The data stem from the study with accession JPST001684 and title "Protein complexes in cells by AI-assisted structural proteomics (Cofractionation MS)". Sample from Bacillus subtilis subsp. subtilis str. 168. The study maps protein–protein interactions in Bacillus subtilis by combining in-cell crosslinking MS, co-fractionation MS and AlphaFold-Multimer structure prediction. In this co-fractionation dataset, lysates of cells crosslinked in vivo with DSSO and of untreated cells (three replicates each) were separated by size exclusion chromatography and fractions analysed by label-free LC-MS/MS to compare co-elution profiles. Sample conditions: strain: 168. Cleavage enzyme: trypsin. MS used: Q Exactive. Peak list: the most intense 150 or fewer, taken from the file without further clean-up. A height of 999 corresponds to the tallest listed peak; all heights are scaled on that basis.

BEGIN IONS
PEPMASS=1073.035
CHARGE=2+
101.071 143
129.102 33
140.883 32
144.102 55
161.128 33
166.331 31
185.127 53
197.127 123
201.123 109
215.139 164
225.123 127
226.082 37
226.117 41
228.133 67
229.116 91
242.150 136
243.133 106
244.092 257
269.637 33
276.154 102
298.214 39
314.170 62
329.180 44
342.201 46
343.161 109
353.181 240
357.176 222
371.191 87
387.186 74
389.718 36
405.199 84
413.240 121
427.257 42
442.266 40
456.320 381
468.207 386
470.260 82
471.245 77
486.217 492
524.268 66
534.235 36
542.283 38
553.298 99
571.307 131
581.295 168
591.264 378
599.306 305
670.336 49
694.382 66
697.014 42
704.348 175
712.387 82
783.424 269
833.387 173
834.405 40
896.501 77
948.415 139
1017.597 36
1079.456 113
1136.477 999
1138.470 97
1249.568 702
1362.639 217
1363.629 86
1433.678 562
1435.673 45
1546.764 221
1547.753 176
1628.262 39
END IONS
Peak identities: none made
Interpretation: unknown
Neutral mass: 2144.055 Da